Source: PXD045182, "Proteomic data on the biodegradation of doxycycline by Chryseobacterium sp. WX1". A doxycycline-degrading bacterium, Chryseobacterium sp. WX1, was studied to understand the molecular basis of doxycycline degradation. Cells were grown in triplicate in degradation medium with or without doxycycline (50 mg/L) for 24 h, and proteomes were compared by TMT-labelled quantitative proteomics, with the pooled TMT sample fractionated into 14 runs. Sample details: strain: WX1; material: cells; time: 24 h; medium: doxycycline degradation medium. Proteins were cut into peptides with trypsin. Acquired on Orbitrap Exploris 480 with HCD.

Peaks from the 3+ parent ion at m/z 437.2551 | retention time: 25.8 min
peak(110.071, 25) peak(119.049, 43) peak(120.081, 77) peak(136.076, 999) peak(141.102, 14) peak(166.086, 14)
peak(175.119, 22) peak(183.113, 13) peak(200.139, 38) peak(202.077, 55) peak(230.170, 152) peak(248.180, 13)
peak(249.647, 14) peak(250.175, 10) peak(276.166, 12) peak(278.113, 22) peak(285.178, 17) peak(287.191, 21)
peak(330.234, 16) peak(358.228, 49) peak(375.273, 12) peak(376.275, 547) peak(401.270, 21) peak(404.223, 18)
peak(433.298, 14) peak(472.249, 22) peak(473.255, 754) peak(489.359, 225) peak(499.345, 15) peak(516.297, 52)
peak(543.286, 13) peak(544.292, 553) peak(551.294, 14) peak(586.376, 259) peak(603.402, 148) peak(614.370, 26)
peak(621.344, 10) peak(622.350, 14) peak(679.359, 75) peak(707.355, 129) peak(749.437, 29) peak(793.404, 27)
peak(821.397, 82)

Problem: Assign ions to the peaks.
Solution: 376.275 (y1), 489.359 (y2), 603.402 (y3), 287.191 (b1), 358.228 (b2), 473.255 (b3), 544.292 (b4), 707.355 (b5), 821.397 (b6), 586.376 (y3-NH3), 749.437 (y4-NH3), 330.234 (a2), 516.297 (a4), 679.359 (a5), 793.404 (a6), 278.113 (YN internal), 136.076 (imm. Y), 230.170 (intact tag)

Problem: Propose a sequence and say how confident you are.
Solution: [+229.1629]-GADAYNLK[+229.1629] 99%

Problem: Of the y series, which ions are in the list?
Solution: y1, y2 and y3.

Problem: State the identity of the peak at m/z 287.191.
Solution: At m/z 287.191: b1, corresponding to the first residue (G), charge 1+.

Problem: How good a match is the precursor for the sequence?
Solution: Against the calculated m/z of 437.2554, the error is -0.7 ppm.

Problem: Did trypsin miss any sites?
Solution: Missed sites: 0.